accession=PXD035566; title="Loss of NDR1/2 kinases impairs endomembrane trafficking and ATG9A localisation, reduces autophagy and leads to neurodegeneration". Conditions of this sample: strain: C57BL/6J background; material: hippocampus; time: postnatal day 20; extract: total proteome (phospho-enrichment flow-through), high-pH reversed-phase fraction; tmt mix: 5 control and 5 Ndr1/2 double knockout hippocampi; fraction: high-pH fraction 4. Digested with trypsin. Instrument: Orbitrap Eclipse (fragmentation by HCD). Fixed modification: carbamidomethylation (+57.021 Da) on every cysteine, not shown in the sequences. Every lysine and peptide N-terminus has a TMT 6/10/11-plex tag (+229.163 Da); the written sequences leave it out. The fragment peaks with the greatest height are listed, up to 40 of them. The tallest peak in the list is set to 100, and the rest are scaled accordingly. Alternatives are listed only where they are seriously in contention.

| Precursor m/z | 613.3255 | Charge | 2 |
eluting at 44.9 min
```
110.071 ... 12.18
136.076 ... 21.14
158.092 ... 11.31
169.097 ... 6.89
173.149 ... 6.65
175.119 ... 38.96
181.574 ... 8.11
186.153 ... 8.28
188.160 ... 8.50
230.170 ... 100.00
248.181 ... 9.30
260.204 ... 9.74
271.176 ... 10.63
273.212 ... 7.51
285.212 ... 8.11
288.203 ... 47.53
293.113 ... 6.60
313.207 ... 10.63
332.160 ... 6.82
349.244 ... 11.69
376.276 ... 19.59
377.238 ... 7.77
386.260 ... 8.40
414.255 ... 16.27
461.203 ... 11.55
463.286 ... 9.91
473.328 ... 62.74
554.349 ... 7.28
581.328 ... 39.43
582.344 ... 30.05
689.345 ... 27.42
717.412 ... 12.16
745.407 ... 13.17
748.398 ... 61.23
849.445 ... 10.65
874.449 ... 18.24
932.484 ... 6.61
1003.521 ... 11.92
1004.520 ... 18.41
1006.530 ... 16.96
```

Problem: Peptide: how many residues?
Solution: Its length is 8 residues.

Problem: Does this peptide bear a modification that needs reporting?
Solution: Yes, oxidation on M1.

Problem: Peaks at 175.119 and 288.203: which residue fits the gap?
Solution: Observed difference: 113.084. Matching residue: leucine or isoleucine (L/I). Residue mass: 113.084.

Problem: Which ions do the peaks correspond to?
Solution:
- y1 +R, 175.119
- y2 +I, 288.203
- y6, 748.398
- y7 +T, 849.445
- y1-NH3, 158.092
- y2-NH3, 271.176
- b2-CH4SO, 414.255
- b4-CH4SO, 582.344
- b5-CH4SO, 745.407
- b6-CH4SO, 874.449
- precursor-CH4SO^2, 581.328
- int PAY, 332.160
- int PAYE, 461.203
- imm(Y), 136.076
- tag ion, 230.170

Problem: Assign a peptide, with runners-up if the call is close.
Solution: M[Oxidation]TPAYEIR
How sure: high
Runners-up: none

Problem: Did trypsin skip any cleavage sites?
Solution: None present.

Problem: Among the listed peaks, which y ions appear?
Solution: y1, y2, y6 and y7.